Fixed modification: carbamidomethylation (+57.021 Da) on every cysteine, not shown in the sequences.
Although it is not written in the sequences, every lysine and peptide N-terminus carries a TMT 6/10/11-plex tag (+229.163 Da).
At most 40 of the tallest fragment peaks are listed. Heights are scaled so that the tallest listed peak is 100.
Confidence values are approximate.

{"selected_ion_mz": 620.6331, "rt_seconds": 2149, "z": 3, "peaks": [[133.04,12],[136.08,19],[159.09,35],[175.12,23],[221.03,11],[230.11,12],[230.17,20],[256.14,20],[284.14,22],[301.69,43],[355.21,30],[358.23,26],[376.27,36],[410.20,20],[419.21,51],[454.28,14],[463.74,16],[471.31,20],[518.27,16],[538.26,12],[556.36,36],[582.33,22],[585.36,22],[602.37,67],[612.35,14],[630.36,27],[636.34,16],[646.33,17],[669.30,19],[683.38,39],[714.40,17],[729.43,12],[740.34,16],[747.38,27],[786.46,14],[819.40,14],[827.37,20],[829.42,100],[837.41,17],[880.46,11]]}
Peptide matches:
1) LAESVGSCSAMDFTR (prob. 99%)
Chemical formula: C74[13C]4H127N20[15N]O27S2
Calculated monoisotopic mass: 1858.8756 Da
Precursor error: +1.0 ppm
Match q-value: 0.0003
Protein: Arginine biosynthesis bifunctional protein ArgJ (argJ, A0ABX6NF04)
Position in protein: 127-141
Fragment assignments: imm(C(cam)) 133.04, y1 175.12, intact tag 230.17, y4 538.26, a4 602.37, b4-H2O 612.35, b4 630.36, y5 669.30, b5 729.43, y6 740.34, b6 786.46, y7 827.37
Looks chimeric with: QLNEDPWTQVPM[Oxidation]R/3 at m/z 620.32, with y3 419.21, b2 471.31, y4 518.27, b3 585.36, y5 646.33, b4 714.40, y6 747.38, b5 829.42

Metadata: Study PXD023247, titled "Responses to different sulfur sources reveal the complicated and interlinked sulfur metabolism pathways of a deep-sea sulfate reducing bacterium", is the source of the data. Sample species: Oceanidesulfovibrio marinus. Experimental condition: run type: fraction series; strain: CS1; material: cells. The digest was prepared with trypsin. Acquisition: HCD on Q Exactive Plus.